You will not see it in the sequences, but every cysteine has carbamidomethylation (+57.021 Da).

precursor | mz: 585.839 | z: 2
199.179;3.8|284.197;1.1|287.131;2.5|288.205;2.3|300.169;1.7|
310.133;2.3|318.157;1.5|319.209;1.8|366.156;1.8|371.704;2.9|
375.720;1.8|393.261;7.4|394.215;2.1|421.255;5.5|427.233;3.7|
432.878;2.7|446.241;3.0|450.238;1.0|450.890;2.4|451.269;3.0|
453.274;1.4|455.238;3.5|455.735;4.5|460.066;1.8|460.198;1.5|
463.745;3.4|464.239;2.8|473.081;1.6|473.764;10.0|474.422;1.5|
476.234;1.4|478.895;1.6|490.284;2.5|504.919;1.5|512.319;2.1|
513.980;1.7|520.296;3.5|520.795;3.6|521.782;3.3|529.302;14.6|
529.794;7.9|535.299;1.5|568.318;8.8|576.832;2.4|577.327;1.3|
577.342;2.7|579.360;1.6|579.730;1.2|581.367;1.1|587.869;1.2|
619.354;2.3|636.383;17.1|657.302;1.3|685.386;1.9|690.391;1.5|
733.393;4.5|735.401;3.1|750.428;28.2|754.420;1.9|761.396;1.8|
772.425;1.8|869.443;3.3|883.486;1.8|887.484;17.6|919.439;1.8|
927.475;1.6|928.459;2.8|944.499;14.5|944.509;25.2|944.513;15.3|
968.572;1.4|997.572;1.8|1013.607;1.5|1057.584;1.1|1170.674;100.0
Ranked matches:
#1 LIGHNGKYIR [0.99]
Formula: C53H87N17O13 | Theoretical neutral mass: 1169.6669 Da | Bonds covered: 8 of 9 | Source protein: Large ribosomal subunit protein bL35 (rpmI, B8H309) | Location: 33-42 | Protein's organism: Caulobacter vibrioides
Peak annotations:
m/z 288.205: y2
m/z 451.269: y3
m/z 579.360: y4
m/z 636.383: y5
m/z 750.428: y6
m/z 375.720: y6^2
m/z 887.484: y7
m/z 944.509: y8
m/z 1057.584: y9
m/z 529.302: y9^2
m/z 284.197: b3
m/z 421.255: b4
m/z 535.299: b5
m/z 883.486: b8
m/z 619.354: y5-17
m/z 733.393: y6-17
m/z 927.475: y8-17
m/z 464.239: y8-17^2
m/z 520.795: y9-17^2
m/z 199.179: a2
m/z 393.261: a4
m/z 576.832: precursor-18^2
m/z 577.327: precursor-17^2
m/z 1170.674: precursor
m/z 300.169: internal-NGK
m/z 366.156: internal-GHNG

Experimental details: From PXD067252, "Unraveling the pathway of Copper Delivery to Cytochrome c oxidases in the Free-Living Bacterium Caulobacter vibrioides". The specimen is from Caulobacter vibrioides NA1000. Recorded for this sample: strain: NA1000; material: whole cells. The protease used was trypsin. Data were collected on timsTOF Pro.